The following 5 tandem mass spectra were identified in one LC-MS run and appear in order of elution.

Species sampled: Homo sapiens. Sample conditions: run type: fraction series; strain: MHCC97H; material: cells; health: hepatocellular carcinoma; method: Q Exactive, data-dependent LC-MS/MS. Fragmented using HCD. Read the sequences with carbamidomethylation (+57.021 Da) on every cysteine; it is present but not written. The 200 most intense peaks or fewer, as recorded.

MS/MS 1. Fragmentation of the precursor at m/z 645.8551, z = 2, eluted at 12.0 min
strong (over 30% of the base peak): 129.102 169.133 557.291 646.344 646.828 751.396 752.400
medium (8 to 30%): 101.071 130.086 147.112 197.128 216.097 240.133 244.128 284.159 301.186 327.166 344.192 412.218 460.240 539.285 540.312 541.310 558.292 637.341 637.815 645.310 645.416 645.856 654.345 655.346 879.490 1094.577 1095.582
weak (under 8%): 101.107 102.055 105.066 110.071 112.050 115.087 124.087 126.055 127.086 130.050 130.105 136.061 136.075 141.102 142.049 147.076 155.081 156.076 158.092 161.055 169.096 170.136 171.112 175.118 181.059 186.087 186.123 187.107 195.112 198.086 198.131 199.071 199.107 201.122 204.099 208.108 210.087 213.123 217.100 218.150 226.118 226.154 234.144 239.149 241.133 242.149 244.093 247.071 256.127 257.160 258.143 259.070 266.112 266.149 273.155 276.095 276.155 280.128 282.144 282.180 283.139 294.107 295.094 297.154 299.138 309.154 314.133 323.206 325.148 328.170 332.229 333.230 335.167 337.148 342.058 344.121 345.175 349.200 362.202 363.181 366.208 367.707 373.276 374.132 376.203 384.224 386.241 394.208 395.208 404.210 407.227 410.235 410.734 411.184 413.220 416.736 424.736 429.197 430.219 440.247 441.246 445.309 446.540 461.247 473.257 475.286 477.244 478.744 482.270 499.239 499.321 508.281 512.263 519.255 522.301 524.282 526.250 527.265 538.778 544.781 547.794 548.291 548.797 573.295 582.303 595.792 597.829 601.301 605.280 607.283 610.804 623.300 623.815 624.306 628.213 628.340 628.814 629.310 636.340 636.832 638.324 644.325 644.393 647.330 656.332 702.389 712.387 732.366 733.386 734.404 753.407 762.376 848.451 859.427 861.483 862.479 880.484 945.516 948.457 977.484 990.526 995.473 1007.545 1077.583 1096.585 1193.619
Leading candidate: PVSQKPPPPSEK
Confidence: firm
Lower-ranked matches: none
Precursor error: -1.8 ppm
From protein: BAG family molecular chaperone regulator 3 (BAG3, O95817)
Residues: 350-361
Identified fragments: y7 (751.396), a2 (169.133), y1-H2O (129.102), y7 isotope (752.400), y5 (557.291), b2 (197.128), y6 (654.345), precursor++ (645.856), int SQ (216.097), y10 (1094.577), b5 (540.312), y1 (147.112), b3 (284.159), y8 (879.490), y10 isotope (1095.582), y5 isotope (558.292), y4 (460.240), b4 (412.218), precursor-NH3++ (637.341), int SQK (344.192), y5-H2O (539.285), immonium Q (101.071), y6 isotope (655.346), y1-NH3 (130.086), b4-H2O (394.208), y10++ (547.794), y7 2nd isotope (753.407), y7-H2O (733.386), int PP (195.112), y2-H2O (258.143), int VS-H2O (169.096), y10++ isotope (548.291), int QK (257.160), b10++ (508.281), a2 isotope (170.136), a4 (384.224), b2 isotope (198.131), y4 isotope (461.247), b4 isotope (413.220), y7++ (376.203), int VS (187.107), y9-NH3 (990.526), int PPS (282.144), y9 (1007.545), int PPSE (411.184), y3-H2O (345.175), y2 (276.155), y10 2nd isotope (1096.585), y8-H2O (861.483), int SQ-H2O (198.086), y8++ (440.247), int KP (226.154), b3-H2O (266.149), int SQKP (441.246), int KPP (323.206), immonium E (102.055), int SQ isotope (217.100), b5-H2O (522.301), y8-H2O isotope (862.479), immonium K (101.107), b4-H2O isotope (395.208), y10++ 2nd isotope (548.797), int PSE (314.133), y1-H2O isotope (130.105)

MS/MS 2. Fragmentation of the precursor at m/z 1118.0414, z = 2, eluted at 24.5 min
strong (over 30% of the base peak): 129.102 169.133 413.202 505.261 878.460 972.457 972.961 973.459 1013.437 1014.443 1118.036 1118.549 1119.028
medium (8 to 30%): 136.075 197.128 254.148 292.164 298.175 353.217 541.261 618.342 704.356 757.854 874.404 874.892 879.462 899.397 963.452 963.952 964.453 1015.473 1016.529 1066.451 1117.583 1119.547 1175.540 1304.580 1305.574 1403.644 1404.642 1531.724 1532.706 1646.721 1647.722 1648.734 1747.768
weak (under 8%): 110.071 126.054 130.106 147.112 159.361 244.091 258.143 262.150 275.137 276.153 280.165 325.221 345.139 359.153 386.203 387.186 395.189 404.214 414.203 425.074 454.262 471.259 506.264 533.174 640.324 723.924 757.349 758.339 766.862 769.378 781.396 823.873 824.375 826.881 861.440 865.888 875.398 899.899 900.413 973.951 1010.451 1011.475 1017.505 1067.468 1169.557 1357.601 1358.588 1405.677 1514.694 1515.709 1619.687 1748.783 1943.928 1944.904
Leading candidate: YKPVTN(deam)QVECHPYLTQEK
Confidence: good
Lower-ranked matches: none
Precursor error: +0.2 ppm
Identified fragments: y16++ isotope (972.961), y1-H2O (129.102), y16++ (972.457), y7 (878.460), y16++ 2nd isotope (973.459), int PVTN(deam) (413.202), int PV-CO (169.133), y4 (505.261), precursor++ (1118.036), int PV (197.128), int PVT (298.175), y12 (1531.724), y7 isotope (879.462), y14++ (874.404), y16-H2O++ isotope (963.952), y13 isotope (1647.722), y16-H2O++ (963.452), b2 (292.164), y13 (1646.721), y10 (1304.580), b6 (704.356), y11 (1403.644), immonium Y (136.075), y14 (1747.768), y5 (618.342), y16-H2O++ 2nd isotope (964.453), y9 (1175.540), y12-NH3++ (757.854), int PVTN(deam)Q (541.261), y10 isotope (1305.574), y13 2nd isotope (1648.734), y11 isotope (1404.642), y14 isotope (1748.783), int PVTN(deam) isotope (414.203), y12-NH3 (1514.694), int PVTN(deam)QV (640.324), y3-NH3 (387.186), y3 (404.214), y3-H2O (386.203), y14-NH3++ (865.888), y16 (1943.928), y4 isotope (506.264), y1 (147.112), int KPV (325.221), y2-H2O (258.143), y13++ isotope (824.375), y12-NH3 isotope (1515.709), b4-NH3 (471.259), b2-NH3 (275.137), int TN(deam)Q (345.139), y2 (276.153), b11 (1357.601), y7-NH3 (861.440), y6 (781.396), y12-H2O++ (757.349), int PVT-H2O (280.165), y13++ (823.873), y1-H2O isotope (130.106), int N(deam)Q (244.091), int TQE (359.153), immonium H (110.071)

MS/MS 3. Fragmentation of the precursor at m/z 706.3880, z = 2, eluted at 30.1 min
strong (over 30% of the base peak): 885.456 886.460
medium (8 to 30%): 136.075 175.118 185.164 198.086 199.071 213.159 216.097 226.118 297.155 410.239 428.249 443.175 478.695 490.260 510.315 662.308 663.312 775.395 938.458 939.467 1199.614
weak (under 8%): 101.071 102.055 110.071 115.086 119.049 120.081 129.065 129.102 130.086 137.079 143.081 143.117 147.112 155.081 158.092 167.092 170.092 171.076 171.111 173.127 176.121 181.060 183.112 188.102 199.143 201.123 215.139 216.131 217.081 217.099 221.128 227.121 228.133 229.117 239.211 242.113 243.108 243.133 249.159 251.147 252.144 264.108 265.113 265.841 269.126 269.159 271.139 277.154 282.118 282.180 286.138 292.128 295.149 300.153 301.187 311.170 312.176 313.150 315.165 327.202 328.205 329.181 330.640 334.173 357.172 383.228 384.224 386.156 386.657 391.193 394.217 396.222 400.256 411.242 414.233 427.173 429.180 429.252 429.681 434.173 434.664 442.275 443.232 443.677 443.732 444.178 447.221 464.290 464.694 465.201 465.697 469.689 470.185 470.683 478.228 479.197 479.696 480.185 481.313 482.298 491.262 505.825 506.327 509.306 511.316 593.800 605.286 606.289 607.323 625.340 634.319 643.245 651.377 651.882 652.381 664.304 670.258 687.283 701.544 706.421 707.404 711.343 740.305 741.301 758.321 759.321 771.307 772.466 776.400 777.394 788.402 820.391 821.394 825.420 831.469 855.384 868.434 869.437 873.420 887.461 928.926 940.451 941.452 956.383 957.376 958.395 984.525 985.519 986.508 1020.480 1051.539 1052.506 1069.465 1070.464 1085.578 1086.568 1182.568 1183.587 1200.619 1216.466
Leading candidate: VINTVPYDVVHR
Confidence: firm
Lower-ranked matches: none
Precursor error: -0.4 ppm
From protein: Trimethyllysine dioxygenase, mitochondrial (TMLHE, Q9NVH6)
Residues: 340-351
Identified fragments: y7 (885.456), y7 isotope (886.460), immonium Y (136.075), b4-H2O (410.239), y1 (175.118), a2 (185.164), y4 (510.315), b2 (213.159), b4 (428.249), int NT-H2O (198.086), int NT (216.097), int NTV-H2O (297.155), y10 (1199.614), immonium H (110.071), b4-H2O isotope (411.242), b3 (327.202), y7 2nd isotope (887.461), int NTV (315.165), y8 (984.525), int INT-H2O (311.170), y10 isotope (1200.619), y9 (1085.578), b5-H2O (509.306), y7++ (443.232), immonium Y isotope (137.079), int NT-CO (188.102), y1-NH3 (158.092), int IN (228.133), int TV-CO (173.127), y7-NH3 (868.434), int TV (201.123), y7++ isotope (443.732), y4 isotope (511.316), int PYDVVH (711.343), y5 (625.340), b4 isotope (429.252), y2-NH3 (295.149), y6 (788.402), a4 (400.256), int TV-H2O (183.112), y7-NH3 isotope (869.437), int NT isotope (217.099), y1 isotope (176.121), int VV (199.143), int INT (329.181), b3 isotope (328.205), y3-NH3 (394.217)

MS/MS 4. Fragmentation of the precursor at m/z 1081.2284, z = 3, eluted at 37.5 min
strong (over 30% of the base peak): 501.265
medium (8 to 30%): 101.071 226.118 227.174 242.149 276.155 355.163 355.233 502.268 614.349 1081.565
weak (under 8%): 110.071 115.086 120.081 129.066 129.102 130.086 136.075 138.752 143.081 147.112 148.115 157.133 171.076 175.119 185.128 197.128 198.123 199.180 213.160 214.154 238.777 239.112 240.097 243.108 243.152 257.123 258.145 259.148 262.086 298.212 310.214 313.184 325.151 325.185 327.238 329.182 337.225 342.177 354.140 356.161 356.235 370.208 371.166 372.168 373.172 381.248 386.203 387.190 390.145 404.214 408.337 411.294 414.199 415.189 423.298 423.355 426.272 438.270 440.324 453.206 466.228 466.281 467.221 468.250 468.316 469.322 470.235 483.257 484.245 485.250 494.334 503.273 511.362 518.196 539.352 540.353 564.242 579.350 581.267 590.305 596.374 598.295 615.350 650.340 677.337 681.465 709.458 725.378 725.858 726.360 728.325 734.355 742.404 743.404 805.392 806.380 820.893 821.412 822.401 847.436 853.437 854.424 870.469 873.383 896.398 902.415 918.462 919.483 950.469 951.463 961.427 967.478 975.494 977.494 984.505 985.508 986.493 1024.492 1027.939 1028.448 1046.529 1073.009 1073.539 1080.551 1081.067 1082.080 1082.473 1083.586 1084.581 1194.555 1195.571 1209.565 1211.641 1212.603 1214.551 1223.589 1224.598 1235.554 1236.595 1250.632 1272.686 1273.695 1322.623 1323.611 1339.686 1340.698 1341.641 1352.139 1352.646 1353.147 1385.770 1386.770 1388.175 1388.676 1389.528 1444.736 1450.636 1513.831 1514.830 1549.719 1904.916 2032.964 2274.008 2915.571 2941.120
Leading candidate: (carb)-LLQIAGISPHGNALGASMQQQVNQQIPQEK
Confidence: good
Lower-ranked matches: none
Precursor error: -1.2 ppm
From protein: ATP-dependent clpX-like chaperone, mitochondrial (CLPX, O76031)
Residues: 240-269
Identified fragments: y4 (501.265), int LQI (355.233), y4 isotope (502.268), immonium Q (101.071), int PQ (226.118), int PQE (355.163), int LQ (242.149), y5 (614.349), y2 (276.155), y8 (984.505), int NQQ (371.166), y2-H2O (258.145), y9 (1083.586), y8 isotope (985.508), int LQIA (426.272), int LQI isotope (356.235), y4-NH3 (484.245), y10 (1211.641), int LQ-CO (214.154), y1 (147.112), y3-NH3 (387.190), int QQ (257.123), y3-H2O (386.203), a1 (129.102), y4 2nd isotope (503.273), y4-H2O (483.257), int QQI (370.208), y6 (742.404), int NQ (243.108), y9 isotope (1084.581), y5 isotope (615.350), y3 (404.214), y1-NH3 (130.086), int PQ-CO (198.123), y6-NH3 (725.378), int QIA (313.184), y11 (1339.686), int PHGNAL (590.305), y7 (870.469), y7-NH3 (853.437), y11 isotope (1340.698), y8-NH3 (967.478), immonium H (110.071), int LQ isotope (243.152), int QQVN (470.235), int IA (185.128), b24++ (1250.632), y6 isotope (743.404), y4-NH3 isotope (485.250), y2-H2O isotope (259.148), int QVN (342.177), y12-NH3++ (725.858), int AG (129.066), y23-H2O++ (1236.595), int AGIS (329.182), int NQQ isotope (372.168), int IA-CO (157.133), y1 isotope (148.115)

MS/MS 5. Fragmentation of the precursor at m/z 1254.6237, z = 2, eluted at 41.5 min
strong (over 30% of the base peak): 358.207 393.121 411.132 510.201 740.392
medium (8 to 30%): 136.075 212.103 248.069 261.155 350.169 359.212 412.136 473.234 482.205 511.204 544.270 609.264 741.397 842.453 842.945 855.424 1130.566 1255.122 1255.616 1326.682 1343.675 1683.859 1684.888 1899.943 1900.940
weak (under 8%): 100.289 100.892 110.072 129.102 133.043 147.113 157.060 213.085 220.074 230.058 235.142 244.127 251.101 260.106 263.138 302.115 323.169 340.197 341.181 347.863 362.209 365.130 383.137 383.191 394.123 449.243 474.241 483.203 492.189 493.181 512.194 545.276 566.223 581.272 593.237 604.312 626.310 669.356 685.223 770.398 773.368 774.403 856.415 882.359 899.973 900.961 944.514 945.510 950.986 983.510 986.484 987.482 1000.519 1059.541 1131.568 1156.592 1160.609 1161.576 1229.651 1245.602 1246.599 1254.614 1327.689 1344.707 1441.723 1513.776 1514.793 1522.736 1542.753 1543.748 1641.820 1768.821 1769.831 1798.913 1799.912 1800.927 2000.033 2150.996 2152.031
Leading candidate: CSYVVTN(deam)GLGINVFKDPVADPNK
Confidence: firm
Lower-ranked matches: none
Precursor error: -1.5 ppm
From protein: Nicotinamide phosphoribosyltransferase (NAMPT, P43490)
Residues: 401-423
Identified fragments: y3 (358.207), b3 (411.132), y7 (740.392), b4 (510.201), b3-H2O (393.121), a4 (482.205), precursor++ isotope (1255.122), y7 isotope (741.397), b2 (248.069), immonium Y (136.075), int PN (212.103), y12-NH3 (1326.682), b4 isotope (511.204), y3 isotope (359.212), precursor++ 2nd isotope (1255.616), y16++ (842.453), y8 (855.424), y4 (473.234), y2 (261.155), y5 (544.270), y10 (1130.566), b3 isotope (412.136), b5 (609.264), y18 (1899.943), y12 (1343.675), y18 isotope (1900.940), int SYV (350.169), y9 (983.510), b16 isotope (1769.831), b16 (1768.821), y3-H2O (340.197), precursor++ (1254.614), y3-NH3 (341.181), a1 (133.043), y12-NH3 isotope (1327.689), int DPVA (383.191), b2-H2O (230.058), b3-H2O isotope (394.123), a3 (383.137), int YV (263.138), y17++ (899.973), y5 isotope (545.276), y17 (1798.913), b4-H2O (492.189), y1-H2O (129.102), b20 (2150.996), y14 (1513.776), a2 (220.074), y10 isotope (1131.568), int YVV (362.209), a5 (581.272), precursor-H2O++ (1245.602), y4 isotope (474.241), y2-NH3 (244.127), y11 (1229.651), int YV-CO (235.142), int DP (213.085), int SY (251.101), y1 (147.113), y6-NH3 (626.310), b8 (882.359)